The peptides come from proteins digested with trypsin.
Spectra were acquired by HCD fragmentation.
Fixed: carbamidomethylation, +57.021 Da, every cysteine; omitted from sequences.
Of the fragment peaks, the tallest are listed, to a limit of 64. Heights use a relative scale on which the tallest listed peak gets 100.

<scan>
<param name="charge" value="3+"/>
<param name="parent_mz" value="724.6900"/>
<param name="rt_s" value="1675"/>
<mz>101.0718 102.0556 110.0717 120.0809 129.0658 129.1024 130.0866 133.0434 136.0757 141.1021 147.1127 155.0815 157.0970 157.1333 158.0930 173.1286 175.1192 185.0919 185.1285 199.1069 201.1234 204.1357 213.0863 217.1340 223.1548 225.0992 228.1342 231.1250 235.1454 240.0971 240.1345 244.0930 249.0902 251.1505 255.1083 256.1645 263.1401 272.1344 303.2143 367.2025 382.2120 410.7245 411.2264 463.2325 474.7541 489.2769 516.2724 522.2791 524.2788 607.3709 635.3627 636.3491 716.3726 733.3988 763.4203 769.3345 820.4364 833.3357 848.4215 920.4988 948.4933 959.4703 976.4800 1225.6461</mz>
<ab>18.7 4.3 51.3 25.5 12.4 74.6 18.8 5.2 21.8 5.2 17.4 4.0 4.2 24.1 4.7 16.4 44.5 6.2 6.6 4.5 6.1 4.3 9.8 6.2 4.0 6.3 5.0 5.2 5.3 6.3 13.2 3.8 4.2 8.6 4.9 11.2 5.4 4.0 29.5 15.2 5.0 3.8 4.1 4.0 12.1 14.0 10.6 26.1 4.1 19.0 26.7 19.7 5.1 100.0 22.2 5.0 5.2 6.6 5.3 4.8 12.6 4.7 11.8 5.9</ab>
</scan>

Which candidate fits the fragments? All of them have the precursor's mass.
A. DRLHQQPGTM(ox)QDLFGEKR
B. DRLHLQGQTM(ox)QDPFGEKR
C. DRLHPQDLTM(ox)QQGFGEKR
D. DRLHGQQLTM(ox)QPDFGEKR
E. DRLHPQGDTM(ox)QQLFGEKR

B, which is DRLHLQGQTM(ox)QDPFGEKR. Totals of matched b and y ions: 6 for A, 17 for B, 6 for C, 10 for D and 6 for E.

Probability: 0.99
Identified fragments: 101.0718 -> imm(Q) | 102.0556 -> imm(E) | 110.0717 -> imm(H) | 120.0809 -> imm(F) | 158.0930 -> y1-NH3 | 175.1192 -> y1 | 185.0919 -> internal-DP-CO | 213.0863 -> internal-DP | 223.1548 -> internal-LH-CO | 244.0930 -> internal-QD | 249.0902 -> internal-TM(ox) | 251.1505 -> internal-LH | 255.1083 -> b2-NH3 | 272.1344 -> b2 | 303.2143 -> y2 | 367.2025 -> y6^2+ | 382.2120 -> b6^2+ | 410.7245 -> b7^2+ | 411.2264 -> b7^2+ 13C | 474.7541 -> b8^2+ | 489.2769 -> y4 | 516.2724 -> b9-H2O^2+ | 522.2791 -> b4 | 607.3709 -> a5 | 635.3627 -> b5 | 636.3491 -> y5 | 716.3726 -> y6-NH3 | 733.3988 -> y6 | 763.4203 -> b6 | 820.4364 -> b7 | 848.4215 -> y7 | 920.4988 -> a8 | 948.4933 -> b8 | 959.4703 -> y8-NH3 | 976.4800 -> y8